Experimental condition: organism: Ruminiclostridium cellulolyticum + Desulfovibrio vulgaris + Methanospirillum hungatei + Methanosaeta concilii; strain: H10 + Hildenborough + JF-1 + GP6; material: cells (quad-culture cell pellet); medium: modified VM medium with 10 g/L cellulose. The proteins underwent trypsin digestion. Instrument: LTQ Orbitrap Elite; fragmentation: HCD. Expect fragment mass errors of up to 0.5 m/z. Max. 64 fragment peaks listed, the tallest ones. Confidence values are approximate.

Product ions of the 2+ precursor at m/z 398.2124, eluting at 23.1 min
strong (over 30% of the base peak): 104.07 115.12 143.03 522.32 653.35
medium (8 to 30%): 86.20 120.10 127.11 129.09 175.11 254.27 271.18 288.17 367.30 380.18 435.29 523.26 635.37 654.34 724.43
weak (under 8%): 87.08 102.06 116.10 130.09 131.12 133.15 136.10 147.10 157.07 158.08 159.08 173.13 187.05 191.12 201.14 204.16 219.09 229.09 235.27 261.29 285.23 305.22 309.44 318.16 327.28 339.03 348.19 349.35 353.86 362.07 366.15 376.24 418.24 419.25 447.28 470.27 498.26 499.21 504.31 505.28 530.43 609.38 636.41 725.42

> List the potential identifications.
AAMSFIR
Assignment confidence: confident

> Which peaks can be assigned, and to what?
175.11 is y1+ | 288.17 is y2+ | 435.29 is y3+ | 522.32 is y4+ | 653.35 is y5+ | 724.43 is y6+ | 143.03 is b2+ | 157.07 is y1-H2O+ | 271.18 is y2-NH3+ | 418.24 is y3-NH3+ | 504.31 is y4-H2O+ | 505.28 is y4-NH3+ | 635.37 is y5-H2O+ | 115.12 is a2+ | 86.20 is Imm-L/I | 104.07 is Imm-M | 120.10 is Imm-F | 523.26 is y4+ M+1 | 654.34 is y5+ M+1 | 725.42 is y6+ M+1

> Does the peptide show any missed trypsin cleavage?
Zero missed sites.